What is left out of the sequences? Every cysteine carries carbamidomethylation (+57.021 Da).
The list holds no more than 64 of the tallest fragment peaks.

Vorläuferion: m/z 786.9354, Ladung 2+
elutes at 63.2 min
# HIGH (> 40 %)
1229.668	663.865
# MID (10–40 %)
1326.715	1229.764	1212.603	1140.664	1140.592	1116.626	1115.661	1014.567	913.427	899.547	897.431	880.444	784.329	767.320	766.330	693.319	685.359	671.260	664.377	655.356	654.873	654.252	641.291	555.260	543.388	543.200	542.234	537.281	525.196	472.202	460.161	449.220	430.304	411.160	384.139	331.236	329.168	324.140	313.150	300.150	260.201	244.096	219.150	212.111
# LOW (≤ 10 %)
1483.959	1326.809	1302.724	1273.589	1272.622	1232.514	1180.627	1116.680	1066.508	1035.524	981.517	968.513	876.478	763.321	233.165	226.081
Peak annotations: 260.201: y(2), 331.236: y(3), 430.304: y(4), 543.388: y(5), 899.547: y(8), 1014.567: y(9), 1229.668: y(11), 1326.715: y(12), 663.865: y(12)++, 654.873: y(12)-H2O++, 655.356: y(12)-NH3++, 219.150: a(2), 313.150: int(PNT), 472.202: int(DDQI), 543.200: int(PNTDD), 671.260: int(PNTDDQ)
Potential peptides: {"FVPNTDDQIIVALK": "99%"}
Elemental formula: C72H117N17O22
Bonds covered: 8 of 13
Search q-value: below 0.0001
Protein: Soluble calcium-activated nucleotidase 1 (LOC110487066, A0A8C7QC21)
Residues: 375-388
Measured neutral mass: 1571.856 Da
Stretches of unproven order: F1-V2, N4-T5, D7-I9, L13-K14

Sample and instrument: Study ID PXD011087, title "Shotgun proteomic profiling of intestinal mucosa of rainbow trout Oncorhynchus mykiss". The sample material stems from Oncorhynchus mykiss. Recorded for this sample: material: posterior intestinal mucosa; treatment: Yersinia ruckeri biotype 1 (CSF007-82) bath exposure; time: 3 days post exposure; extract: FASP tryptic digest. Protein digestion was performed with trypsin. For these measurements the instrument was TripleTOF 5600.